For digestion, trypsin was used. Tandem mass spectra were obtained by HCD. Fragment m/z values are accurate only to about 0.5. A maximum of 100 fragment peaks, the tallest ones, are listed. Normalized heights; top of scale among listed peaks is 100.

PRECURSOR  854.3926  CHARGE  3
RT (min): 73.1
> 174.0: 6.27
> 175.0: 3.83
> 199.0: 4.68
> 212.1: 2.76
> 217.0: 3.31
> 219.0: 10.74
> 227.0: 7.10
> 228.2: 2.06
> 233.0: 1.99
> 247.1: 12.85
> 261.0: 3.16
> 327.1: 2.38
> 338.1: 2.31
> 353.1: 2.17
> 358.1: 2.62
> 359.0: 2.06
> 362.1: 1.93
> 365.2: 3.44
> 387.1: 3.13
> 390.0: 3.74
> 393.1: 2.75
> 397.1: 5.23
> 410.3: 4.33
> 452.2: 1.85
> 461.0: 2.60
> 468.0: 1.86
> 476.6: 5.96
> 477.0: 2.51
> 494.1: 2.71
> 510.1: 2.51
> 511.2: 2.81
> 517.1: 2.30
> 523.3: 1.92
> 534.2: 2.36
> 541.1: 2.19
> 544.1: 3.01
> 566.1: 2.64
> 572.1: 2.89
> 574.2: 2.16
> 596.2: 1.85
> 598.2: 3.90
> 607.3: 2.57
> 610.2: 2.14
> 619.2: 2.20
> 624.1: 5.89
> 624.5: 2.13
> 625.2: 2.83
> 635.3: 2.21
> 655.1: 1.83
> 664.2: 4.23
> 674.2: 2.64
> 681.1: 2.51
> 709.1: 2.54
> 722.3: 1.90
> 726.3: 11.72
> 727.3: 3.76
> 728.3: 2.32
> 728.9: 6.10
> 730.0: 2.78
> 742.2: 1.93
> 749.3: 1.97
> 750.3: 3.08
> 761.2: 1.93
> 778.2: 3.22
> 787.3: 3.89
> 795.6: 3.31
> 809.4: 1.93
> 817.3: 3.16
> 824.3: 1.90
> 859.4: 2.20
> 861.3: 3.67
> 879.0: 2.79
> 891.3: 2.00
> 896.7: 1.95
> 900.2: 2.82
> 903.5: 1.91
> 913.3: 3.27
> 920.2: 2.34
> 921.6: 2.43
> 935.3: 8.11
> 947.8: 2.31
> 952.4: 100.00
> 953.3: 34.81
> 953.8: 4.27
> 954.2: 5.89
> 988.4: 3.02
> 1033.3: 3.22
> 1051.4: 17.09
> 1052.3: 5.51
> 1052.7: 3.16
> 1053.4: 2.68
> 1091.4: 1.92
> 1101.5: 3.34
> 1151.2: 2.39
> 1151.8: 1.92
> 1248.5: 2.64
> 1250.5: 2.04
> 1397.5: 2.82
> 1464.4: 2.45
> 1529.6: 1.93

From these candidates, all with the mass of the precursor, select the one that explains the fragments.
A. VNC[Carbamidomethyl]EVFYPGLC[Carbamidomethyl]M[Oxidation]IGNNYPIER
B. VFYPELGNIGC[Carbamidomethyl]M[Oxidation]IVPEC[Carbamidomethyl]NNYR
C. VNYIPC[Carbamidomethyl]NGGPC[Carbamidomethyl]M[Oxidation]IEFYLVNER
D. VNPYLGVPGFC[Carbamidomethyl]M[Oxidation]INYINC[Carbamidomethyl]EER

The answer is VFYPELGNIGC[Carbamidomethyl]M[Oxidation]IVPEC[Carbamidomethyl]NNYR, option B.

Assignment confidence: very strong
Marked peaks: 952.4 is y7, 953.3 is y7 isotope, 1051.4 is y8, 247.1 is b2, 726.3 is y5, 219.0 is a2, 935.3 is y7-NH3, 1052.3 is y8 isotope, 410.3 is b3, 1397.5 is b12, 566.1 is y4, 338.1 is y2, 1250.5 is b11, 749.3 is b6, 452.2 is y3